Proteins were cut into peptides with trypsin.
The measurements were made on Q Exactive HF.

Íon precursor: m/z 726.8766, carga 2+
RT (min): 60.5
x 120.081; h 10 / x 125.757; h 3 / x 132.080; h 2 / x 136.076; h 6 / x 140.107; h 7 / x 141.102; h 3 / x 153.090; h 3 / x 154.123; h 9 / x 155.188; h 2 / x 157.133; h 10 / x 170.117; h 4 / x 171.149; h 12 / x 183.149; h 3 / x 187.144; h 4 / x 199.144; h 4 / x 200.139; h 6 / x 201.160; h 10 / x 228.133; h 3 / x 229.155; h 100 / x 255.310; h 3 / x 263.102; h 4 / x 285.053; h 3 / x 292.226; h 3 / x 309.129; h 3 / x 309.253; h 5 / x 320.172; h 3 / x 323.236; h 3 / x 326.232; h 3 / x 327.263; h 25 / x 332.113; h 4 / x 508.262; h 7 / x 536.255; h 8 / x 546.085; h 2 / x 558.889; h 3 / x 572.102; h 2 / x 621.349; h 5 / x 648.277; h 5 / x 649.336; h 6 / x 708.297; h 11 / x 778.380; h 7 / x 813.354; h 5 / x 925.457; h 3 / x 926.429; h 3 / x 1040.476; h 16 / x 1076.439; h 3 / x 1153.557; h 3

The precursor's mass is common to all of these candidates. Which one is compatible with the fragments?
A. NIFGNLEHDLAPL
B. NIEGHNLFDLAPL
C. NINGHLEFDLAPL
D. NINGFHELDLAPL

NINGHLEFDLAPL, candidate C. How many b and y ions does each candidate match? 5 for A, 6 for B, 8 for C and 5 for D.

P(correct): 0.99
Ions assigned: 229.155 is y2 | 1040.476 is b9 | 120.081 is imm. F | 536.255 is b5 | 508.262 is a5 | 778.380 is b7 | 649.336 is b6 | 200.139 is a2 | 263.102 is internal FD | 925.457 is b8 | 309.129 is internal NGH | 1153.557 is b10 | 228.133 is b2